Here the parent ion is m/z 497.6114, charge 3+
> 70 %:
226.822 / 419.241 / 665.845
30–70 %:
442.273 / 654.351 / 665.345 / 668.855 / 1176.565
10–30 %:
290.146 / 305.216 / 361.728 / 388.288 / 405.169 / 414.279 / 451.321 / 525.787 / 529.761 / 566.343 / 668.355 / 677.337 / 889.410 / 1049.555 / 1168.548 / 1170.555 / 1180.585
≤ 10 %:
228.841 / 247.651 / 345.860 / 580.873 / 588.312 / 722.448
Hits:
- [TMTpro]-HPDDRDK[TMTpro]: almost certain
Modifications: a TMTpro tag on the N-terminus and a TMTpro tag on K7; Formula: C51[13C]14H105N15[15N]4O20; Calculated mass: 1489.8134 Da; Precursor mass error: -0.7 ppm; Bond coverage: 5 of 6; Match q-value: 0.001; Taxon: Bdellovibrio bacteriovorus; Observed mass: 1489.812 Da; Order not fixed by the main ion series: P2-D3
Peak assignments: 451.321 (y(1)), 566.343 (y(2)), 722.448 (y(3)), 361.728 (y(3)^2), 419.241 (y(4)^2), 1049.555 (y(6)), 442.273 (b(1)), 654.351 (b(3)), 414.279 (a(1)), 305.216 (intact tag)

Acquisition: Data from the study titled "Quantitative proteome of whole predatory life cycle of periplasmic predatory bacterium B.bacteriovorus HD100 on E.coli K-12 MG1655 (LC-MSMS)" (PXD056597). This sample is of Bdellovibrio bacteriovorus HD100 origin. The sample: strain: HD100 and K-12 MG1655; material: cell pellet; genotype: wild type; medium: Ca/HEPES buffer. Enzyme: trypsin. Mass spectrometer used: Orbitrap Fusion Lumos.